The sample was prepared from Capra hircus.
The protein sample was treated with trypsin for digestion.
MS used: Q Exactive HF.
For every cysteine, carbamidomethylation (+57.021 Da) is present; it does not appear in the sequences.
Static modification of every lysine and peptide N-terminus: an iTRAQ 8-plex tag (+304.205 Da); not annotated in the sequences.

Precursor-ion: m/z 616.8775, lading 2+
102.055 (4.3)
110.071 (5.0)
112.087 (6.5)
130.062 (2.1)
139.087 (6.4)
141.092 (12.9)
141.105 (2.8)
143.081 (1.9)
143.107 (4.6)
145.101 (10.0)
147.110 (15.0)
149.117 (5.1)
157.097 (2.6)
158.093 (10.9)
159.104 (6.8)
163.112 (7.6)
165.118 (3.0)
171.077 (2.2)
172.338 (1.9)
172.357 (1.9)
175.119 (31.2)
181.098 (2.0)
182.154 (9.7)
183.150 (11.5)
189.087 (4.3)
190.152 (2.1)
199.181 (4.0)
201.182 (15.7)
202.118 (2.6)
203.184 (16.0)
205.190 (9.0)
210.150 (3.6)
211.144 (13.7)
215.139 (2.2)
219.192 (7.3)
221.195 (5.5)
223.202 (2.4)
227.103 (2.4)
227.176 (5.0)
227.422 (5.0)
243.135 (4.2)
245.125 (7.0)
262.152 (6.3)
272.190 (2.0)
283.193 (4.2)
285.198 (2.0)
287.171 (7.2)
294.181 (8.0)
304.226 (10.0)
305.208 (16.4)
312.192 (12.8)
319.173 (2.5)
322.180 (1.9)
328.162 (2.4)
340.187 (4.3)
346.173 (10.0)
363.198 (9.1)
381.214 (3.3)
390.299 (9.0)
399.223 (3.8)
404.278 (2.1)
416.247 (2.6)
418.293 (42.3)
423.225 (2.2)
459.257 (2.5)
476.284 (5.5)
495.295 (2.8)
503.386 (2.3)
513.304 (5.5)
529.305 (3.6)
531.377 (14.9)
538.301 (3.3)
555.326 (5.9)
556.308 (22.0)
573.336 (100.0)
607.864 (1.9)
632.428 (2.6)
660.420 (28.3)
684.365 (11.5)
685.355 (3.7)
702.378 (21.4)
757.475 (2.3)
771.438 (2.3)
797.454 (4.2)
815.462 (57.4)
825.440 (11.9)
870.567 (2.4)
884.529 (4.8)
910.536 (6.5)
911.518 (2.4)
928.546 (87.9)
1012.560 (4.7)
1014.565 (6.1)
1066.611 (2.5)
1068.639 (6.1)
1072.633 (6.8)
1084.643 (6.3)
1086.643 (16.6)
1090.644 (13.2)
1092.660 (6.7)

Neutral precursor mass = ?
(m/z − 1.00728) × 2 = 1231.740 Da.

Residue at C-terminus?
R = arginine.

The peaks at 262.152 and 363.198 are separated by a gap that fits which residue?
The gap is 101.046, which matches threonine (T), residue mass 101.048.

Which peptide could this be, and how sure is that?
IIEPLTSR [0.99]

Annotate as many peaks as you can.
imm. E 102.055, imm. R-17 112.087, y1-17 158.093, internal-TS-18 171.077, y1 175.119, internal-PL-28 183.150, internal-TS 189.087, internal-PL 211.144, internal-LT 215.139, internal-EP 227.103, internal-IE 243.135, y2-17 245.125, y2 262.152, y5^2 287.171, internal-PLT-18 294.181, internal-PLT 312.192, internal-IEP 340.187, y3-17 346.173, y3 363.198, a1 390.299, y7-18^2 399.223, b1 418.293, y4-17 459.257, y4 476.284, a2 503.386, b2 531.377, y5-18 555.326, y5-17 556.308, y5 573.336, a3 632.428, b3 660.420, y6-18 684.365, y6-17 685.355, y6 702.378, b4 757.475, y7-18 797.454, y7 815.462, b5 870.567

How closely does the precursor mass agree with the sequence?
Computed m/z 616.8794, giving -3.1 ppm error.

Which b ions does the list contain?
b1, b2, b3, b4 and b5.

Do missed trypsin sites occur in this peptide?
No missed cleavages.